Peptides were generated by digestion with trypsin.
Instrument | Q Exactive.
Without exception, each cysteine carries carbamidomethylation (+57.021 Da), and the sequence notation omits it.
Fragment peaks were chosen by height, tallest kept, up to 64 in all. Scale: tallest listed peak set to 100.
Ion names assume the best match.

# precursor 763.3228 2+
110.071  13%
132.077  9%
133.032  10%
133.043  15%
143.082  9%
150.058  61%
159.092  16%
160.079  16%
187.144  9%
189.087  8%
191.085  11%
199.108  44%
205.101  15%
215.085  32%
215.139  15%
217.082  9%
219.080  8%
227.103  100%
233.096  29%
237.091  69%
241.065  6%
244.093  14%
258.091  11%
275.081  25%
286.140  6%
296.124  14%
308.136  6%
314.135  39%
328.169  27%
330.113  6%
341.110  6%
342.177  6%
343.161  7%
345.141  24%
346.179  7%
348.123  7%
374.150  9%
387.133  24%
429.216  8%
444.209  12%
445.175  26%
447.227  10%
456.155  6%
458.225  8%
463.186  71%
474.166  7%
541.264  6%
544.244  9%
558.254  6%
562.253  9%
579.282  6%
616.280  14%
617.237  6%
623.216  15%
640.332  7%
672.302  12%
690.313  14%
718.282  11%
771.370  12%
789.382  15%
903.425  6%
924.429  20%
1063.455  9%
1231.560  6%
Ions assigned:
ion	m/z
y1 +M	150.058
y2 +S	237.091
y4 +PE	463.186
y5 +C	623.216
b2 +MT	233.096
b3 +I	346.179
b4 +T	447.227
b5 +D	562.253
b6 +Q	690.313
b7 +V	789.382
b8 +N	903.425
b9 +C	1063.455
y2-H2O	219.080
y3-H2O	348.123
y4-H2O	445.175
b2-H2O	215.085
b3-H2O	328.169
b4-H2O	429.216
b5-H2O	544.244
b6-H2O	672.302
b7-H2O	771.370
a2	205.101
int(TI-CO)	187.144
int(TD-CO)	189.087
int(PE-CO)	199.108
int(TI)	215.139
int(TD)	217.082
int(PE)	227.103
int(DQ)	244.093
int(CP)	258.091
int(NC)	275.081
int(PES-H2O)	296.124
int(PES)	314.135
int(QVN)	342.177
int(DQV)	343.161
int(TDQ)	345.141
int(VNC)	374.150
int(CPE)	387.133
int(TDQV)	444.209
int(ITDQ)	458.225
int(CPES)	474.166
imm(C(cam))	133.043
ID: MTITDQVNCPESM
Conf.: 99%
Mods: only the fixed ones | Formula: C60H100N16O24S3 | Calculated mass: 1524.6259 Da | Error: +3.4 ppm | Bonds covered: 10 of 12 | Neutral mass: 1524.631 Da